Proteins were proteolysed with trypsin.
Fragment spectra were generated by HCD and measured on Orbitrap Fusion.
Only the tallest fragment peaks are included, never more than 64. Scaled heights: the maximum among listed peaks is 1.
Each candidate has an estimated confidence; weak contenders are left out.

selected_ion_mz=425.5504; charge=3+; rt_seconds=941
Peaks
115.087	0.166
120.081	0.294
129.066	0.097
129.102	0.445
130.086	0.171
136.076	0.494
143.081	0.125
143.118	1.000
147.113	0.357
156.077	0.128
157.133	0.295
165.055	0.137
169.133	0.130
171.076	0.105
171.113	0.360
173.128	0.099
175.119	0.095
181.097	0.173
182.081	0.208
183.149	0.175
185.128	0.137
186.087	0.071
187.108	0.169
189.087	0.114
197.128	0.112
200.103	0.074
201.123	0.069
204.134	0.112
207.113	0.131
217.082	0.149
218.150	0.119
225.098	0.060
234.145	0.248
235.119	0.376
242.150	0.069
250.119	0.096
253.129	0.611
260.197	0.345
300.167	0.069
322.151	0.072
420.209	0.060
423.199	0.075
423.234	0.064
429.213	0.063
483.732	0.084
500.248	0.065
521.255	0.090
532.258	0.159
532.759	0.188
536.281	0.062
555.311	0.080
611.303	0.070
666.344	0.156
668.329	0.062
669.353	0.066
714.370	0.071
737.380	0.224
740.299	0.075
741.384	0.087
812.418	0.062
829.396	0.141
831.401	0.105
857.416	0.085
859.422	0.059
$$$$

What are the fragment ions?
y1: 147.113
y2: 234.145
y4: 420.209
y5: 521.255
y6: 668.329
b4: 423.199
b5: 536.281
y1-H2O: 129.102
y1-NH3: 130.086
b2-H2O: 181.097
a2: 171.113
immonium F: 120.081

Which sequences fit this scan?
1) TPSHIAFTADSK - 99%